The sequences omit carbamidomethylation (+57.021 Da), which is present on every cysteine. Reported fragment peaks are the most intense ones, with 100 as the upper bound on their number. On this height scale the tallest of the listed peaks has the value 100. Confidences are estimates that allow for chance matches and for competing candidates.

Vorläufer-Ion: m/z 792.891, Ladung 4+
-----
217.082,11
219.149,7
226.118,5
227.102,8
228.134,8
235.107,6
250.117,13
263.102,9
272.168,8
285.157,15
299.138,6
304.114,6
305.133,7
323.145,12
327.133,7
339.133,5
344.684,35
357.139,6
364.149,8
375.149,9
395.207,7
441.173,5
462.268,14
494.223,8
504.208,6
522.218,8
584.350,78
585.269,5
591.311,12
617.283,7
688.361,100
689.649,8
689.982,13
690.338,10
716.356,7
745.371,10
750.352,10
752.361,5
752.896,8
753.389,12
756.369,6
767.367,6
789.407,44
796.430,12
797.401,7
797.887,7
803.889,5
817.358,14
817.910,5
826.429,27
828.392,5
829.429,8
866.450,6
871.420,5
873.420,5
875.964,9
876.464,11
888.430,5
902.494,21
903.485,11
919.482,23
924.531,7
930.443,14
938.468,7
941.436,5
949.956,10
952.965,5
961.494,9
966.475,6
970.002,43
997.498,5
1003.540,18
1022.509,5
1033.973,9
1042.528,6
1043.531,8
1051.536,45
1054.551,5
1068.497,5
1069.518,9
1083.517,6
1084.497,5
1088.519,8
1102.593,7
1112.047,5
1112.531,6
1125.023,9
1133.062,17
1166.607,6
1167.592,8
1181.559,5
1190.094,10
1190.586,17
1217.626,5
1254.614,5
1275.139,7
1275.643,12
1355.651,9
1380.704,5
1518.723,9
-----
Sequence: ANHFFAELPDKDLHH[Oxidation]YDVTITPEVTSR [0.55] / ANHFFAELPDKDLH[Oxidation]HYDVTITPEVTSR [0.30] / something else [0.15]
The site of the modification is ambiguous.
Observed mass: 3167.535 Da
Assignments under the best match: 227.102 b4-17^2+, 305.133 b3-18, 323.145 b3, 344.684 y6^2+, 395.207 y7^2+, 462.268 y4, 591.311 y5, 617.283 b5, 688.361 y6, 689.649 b17^3+, 689.982 b17^3+ iso1, 756.369 b19^3+, 767.367 y13^2+, 789.407 y7, 817.358 b7, 902.494 y8, 930.443 b8, 941.436 y16-17^2+, 949.956 y16^2+, 1003.540 y9, 1033.973 b17^2+, 1083.517 b18^2+, 1102.593 y10, 1125.023 b19-18^2+, 1167.592 y20-18^2+, 1181.559 b20-18^2+, 1190.586 b20^2+, 1217.626 y11, 1380.704 y12

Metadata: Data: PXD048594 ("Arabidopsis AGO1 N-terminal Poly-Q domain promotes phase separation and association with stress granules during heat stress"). The sample was taken from Arabidopsis thaliana. Proteolytic enzyme: trypsin. Mass spectrometer: Q Exactive Plus.